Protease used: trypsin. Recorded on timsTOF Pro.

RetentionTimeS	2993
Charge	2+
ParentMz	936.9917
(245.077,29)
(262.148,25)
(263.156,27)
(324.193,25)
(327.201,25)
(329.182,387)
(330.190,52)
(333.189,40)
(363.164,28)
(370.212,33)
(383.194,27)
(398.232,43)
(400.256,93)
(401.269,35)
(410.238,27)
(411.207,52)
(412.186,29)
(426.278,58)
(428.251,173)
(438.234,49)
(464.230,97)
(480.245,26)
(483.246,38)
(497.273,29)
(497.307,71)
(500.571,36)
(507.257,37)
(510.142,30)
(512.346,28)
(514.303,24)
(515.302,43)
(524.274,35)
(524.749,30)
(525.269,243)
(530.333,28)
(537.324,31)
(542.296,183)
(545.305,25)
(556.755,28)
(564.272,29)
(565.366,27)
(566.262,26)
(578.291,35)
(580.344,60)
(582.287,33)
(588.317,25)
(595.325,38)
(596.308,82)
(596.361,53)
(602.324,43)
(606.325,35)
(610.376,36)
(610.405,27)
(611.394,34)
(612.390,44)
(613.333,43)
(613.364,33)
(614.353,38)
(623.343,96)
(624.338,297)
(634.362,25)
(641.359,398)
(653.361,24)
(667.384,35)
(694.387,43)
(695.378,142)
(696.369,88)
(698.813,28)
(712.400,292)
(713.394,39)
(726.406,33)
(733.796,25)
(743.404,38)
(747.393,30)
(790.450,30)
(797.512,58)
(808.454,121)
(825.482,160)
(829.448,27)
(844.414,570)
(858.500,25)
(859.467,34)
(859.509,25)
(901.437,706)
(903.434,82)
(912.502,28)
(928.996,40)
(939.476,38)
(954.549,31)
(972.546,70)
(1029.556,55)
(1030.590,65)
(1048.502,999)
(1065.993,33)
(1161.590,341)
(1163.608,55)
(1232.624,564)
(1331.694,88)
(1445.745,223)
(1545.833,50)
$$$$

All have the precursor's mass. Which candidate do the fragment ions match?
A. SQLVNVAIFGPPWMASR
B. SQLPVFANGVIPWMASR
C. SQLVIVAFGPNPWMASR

Option A, SQLVNVAIFGPPWMASR. b and y ion matches: 19 for A, 6 for B and 8 for C.

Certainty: 99%
Ion assignments: 262.148 [y2], 327.201 [int LVN], 329.182 [b3], 333.189 [y3], 400.256 [a4], 410.238 [b4-H2O], 428.251 [b4], 464.230 [y4], 524.749 [y9++], 525.269 [b5-NH3], 542.296 [b5], 613.364 [a6], 623.343 [b6-H2O], 624.338 [b6-NH3], 641.359 [b6], 694.387 [b7-H2O], 695.378 [b7-NH3], 712.400 [b7], 808.454 [b8-NH3], 825.482 [b8], 829.448 [y15++], 844.414 [y7], 901.437 [y8], 954.549 [b9-H2O], 972.546 [b9], 1048.502 [y9], 1161.590 [y10], 1232.624 [y11], 1331.694 [y12], 1445.745 [y13]